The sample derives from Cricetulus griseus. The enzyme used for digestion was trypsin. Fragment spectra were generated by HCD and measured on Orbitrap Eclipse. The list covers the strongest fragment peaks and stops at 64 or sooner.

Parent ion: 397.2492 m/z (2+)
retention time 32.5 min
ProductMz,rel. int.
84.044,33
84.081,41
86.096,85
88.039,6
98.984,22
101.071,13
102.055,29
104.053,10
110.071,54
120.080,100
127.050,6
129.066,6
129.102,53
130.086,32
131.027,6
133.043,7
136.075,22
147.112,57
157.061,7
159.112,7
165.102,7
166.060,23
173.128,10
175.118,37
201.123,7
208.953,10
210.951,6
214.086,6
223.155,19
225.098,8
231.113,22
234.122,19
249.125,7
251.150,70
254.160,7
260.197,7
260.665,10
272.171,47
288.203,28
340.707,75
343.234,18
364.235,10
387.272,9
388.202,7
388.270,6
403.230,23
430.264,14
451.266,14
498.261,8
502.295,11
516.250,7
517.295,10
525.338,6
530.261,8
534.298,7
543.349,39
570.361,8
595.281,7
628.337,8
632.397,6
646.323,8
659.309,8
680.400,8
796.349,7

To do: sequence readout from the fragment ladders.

With a charge of 2+, the precursor at m/z 397.2492 amounts to 792.484 Da as a neutral molecule.

The y ladder begins at 19.018 (water plus a proton) and is read from the C-terminus:
y1 147.112: +128.094 = K
y3 343.234: +196.122 = a gap consistent with P + V
y4 430.264: +87.030 = S
y5 543.349: +113.085 = L/I
y6 680.400: +137.051 = H
From the last y ion up to MH+: 113.09 = L/I

b series, N-terminal end first, starting from the mass of a proton (1.007):
b2 251.150: +250.143 = a gap consistent with H + L/I
b3 364.235: +113.085 = L/I
b4 451.266: +87.031 = S
What is left from the last b ion to MH+ less water: 324.21 = a stretch of undetermined residues

Sequence with mass gaps: LHLS[196.122 Da]K. L is written for L/I.

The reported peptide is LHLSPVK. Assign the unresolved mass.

196.122: PV, 196.121 by calculation
Calculated mass 792.486 Da; observed 792.484 Da.

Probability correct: 0.99
Peaks accounted for:
- 147.112: y1
- 343.234: y3
- 430.264: y4
- 543.349: y5
- 680.400: y6
- 340.707: y6^2
- 251.150: b2
- 364.235: b3
- 451.266: b4
- 129.102: y1-H2O
- 130.086: y1-NH3
- 525.338: y5-H2O
- 223.155: a2
- 84.081: imm(K-NH3)
- 86.096: imm(L/I)
- 110.071: imm(H)